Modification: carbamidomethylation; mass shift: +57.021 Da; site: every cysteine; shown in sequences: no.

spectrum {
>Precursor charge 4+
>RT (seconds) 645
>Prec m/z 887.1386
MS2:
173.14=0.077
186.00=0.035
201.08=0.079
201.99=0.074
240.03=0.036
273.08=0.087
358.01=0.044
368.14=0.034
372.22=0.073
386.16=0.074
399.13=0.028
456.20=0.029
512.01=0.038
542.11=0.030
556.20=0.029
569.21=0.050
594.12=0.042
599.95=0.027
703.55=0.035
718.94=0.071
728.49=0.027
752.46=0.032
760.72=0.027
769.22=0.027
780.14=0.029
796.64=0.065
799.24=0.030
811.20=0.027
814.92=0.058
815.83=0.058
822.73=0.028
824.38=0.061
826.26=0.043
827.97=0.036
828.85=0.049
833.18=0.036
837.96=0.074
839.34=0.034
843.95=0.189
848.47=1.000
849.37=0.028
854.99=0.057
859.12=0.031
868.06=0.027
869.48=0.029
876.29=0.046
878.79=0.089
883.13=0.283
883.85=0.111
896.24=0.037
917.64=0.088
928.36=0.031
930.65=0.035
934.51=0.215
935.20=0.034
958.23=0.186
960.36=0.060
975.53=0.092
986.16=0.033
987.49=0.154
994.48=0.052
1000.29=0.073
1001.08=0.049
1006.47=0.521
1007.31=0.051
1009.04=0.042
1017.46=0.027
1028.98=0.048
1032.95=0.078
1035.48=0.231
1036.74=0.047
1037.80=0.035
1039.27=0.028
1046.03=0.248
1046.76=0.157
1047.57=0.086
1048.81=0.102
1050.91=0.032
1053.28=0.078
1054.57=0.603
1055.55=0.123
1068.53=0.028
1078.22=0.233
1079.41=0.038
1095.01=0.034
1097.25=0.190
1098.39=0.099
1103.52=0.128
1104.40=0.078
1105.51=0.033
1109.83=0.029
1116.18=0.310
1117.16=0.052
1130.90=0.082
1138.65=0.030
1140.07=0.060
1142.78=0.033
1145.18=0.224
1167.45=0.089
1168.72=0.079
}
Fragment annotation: 1046.03 [y22++], 1103.52 [y23++ +N(deam)], 1167.45 [y25++ +GA], 934.51 [y30+++], 958.23 [y31+++ +A], 987.49 [y32+++ +S], 1006.47 [y33+++ +G], 1035.48 [y34+++ +S], 1054.57 [y35+++ +G], 1097.25 [y37+++ +GA], 1116.18 [y38+++ +G], 1145.18 [y39+++ +S], 201.08 [b2 +LS], 848.47 [b21-H2O++], 173.14 [a2]
Putative peptide: LSGGAGSGSAGSGHEGAN(deam)GNSGGAGSNTTNSGGESPRPMR - 0.85
Modified residues: deamidation on N18
Elemental formula: C135H217N51O60S
Calculated monoisotopic mass: 3544.5218 Da
Precursor error: +1.0 ppm
Intensity explained: 47%
Backbone bonds with an ion: 12 of 39
Protein's organism: Drosophila melanogaster
Precursor neutral mass: 3544.525 Da

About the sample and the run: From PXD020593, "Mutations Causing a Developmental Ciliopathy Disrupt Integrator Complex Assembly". Organisms in this study: Drosophila melanogaster and Homo sapiens. Experimental condition: strain: S2. enzyme=trypsin. For these measurements the instrument was Orbitrap Fusion. Fragment masses are of low resolution, good to about 0.5 m/z.